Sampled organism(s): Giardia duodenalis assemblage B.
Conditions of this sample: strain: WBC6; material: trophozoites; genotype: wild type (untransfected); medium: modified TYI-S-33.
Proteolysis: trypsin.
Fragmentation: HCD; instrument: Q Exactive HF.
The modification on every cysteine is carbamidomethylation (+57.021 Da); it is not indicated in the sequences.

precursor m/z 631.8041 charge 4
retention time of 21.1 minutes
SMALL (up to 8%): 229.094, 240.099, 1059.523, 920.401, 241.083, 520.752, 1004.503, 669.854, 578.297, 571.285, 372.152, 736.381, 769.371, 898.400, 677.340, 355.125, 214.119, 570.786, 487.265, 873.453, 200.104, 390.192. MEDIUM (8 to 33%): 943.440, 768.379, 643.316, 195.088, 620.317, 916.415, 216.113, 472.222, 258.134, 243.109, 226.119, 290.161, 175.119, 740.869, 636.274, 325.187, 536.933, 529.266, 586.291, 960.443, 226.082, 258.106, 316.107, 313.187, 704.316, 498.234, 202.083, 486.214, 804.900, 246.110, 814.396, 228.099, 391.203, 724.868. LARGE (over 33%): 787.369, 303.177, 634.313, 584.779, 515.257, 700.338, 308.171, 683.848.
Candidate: HGIPNASHEPQVVNQESGGAPDQR - 99%
Theoretical neutral mass: 2523.1851 Da; Share of listed intensity explained: 77%; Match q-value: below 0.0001; Neutral mass: 2523.187 Da
Assignments: 787.37 y8; 303.18 y2; 634.31 b12++; 584.78 b11++; 515.26 y4; 700.34 y7; 308.17 b3; 683.85 b13++; 943.44 b9; 643.32 y6; 195.09 b2; 916.42 y9; 472.22 b9++; 258.13 y4++; 243.11 NQ internal; 226.12 PQ internal; 290.16 b3-H2O; 175.12 y1; 740.87 b14++; 636.27 PNASHE internal; 325.19 IPN internal; 536.93 b15+++; 586.29 y5; 258.11 QE internal; 313.19 VVN internal; 498.23 y4-NH3; 202.08 SGG internal; 804.90 b15++; 814.40 b8; 240.10 QE-H2O internal; 520.75 b10++; 372.15 NQE internal; 898.40 y9-H2O; 677.34 b7; 214.12 VN internal; 390.19 b11+++